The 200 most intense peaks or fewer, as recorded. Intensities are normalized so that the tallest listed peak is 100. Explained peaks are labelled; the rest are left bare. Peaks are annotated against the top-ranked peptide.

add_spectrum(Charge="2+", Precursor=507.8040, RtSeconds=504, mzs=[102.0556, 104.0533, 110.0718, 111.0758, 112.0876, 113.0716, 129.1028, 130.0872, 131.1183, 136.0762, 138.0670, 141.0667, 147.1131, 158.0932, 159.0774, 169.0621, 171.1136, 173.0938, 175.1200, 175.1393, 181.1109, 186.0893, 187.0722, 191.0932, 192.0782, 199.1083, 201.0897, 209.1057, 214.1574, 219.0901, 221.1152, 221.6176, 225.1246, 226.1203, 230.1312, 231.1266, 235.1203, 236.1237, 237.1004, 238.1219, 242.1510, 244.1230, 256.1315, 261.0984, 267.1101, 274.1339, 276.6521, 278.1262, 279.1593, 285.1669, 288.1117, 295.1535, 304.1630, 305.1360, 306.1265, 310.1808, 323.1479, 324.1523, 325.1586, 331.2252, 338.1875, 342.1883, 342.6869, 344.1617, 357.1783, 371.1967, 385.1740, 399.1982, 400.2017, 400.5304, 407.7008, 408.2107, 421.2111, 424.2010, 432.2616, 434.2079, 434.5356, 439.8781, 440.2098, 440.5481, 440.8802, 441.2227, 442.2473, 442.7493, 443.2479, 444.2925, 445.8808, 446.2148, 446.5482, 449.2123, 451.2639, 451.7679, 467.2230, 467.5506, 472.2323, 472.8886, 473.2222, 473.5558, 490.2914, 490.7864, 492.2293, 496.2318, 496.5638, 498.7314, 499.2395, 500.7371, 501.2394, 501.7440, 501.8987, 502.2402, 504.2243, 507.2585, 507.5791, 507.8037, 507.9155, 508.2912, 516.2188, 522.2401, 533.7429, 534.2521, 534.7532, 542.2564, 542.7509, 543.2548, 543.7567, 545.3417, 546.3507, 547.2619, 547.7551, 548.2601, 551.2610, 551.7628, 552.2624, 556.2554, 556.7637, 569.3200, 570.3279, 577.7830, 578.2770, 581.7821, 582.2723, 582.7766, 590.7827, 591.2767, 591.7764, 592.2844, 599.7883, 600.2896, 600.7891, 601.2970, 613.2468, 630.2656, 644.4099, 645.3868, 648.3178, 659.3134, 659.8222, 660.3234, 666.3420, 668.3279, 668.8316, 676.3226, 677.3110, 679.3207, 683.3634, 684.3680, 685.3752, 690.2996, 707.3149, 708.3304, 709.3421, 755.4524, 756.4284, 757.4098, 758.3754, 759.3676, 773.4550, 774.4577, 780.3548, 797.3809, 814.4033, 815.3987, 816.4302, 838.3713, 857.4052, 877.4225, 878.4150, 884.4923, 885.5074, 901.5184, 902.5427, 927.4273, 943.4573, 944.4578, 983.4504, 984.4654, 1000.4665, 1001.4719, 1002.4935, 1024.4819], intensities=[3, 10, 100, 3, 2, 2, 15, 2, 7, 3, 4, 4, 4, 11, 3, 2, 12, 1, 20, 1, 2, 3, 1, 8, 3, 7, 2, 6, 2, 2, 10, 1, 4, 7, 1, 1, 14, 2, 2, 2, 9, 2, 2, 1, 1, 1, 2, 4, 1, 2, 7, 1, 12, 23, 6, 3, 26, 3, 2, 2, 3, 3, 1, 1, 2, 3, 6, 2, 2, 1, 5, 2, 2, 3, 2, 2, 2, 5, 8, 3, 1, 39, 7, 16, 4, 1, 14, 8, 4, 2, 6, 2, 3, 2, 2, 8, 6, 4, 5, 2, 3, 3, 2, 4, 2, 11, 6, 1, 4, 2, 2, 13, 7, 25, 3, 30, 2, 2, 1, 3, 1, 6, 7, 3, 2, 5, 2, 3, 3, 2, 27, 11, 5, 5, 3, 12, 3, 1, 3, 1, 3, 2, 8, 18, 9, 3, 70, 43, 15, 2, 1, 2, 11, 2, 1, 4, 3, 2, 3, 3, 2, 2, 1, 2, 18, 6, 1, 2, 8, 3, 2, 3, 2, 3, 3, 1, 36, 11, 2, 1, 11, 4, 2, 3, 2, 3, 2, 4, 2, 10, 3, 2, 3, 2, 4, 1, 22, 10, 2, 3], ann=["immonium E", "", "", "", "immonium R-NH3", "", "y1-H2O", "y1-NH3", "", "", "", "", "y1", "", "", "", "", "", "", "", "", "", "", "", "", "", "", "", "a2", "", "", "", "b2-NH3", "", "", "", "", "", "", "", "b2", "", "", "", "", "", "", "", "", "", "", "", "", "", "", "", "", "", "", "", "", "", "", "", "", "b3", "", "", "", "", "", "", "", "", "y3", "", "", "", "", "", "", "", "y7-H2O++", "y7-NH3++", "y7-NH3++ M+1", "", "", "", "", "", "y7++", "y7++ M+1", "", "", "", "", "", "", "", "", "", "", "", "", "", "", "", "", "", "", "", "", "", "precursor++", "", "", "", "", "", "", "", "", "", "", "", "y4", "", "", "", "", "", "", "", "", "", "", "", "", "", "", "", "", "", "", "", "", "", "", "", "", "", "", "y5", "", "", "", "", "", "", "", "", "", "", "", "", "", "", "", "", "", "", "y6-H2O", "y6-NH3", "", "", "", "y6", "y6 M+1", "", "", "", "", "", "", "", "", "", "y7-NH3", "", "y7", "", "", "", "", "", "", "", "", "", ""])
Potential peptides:
* IQEVLREK, probability 0.90
Modifications: none
Calculated monoisotopic mass: 1013.5869 Da
Precursor mass error: +6.4 ppm
Explained intensity: 15%
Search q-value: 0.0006
Protein: Probable butyrate kinase (buk, A0A8S0WVZ8)
Neutral mass: 1013.593 Da
Residues the ladder does not order: R6-E7

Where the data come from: Origin (species): Acididesulfobacillus acetoxydans. The proteins underwent trypsin digestion. MS2 spectra: HCD, acquired on Orbitrap Exploris 480.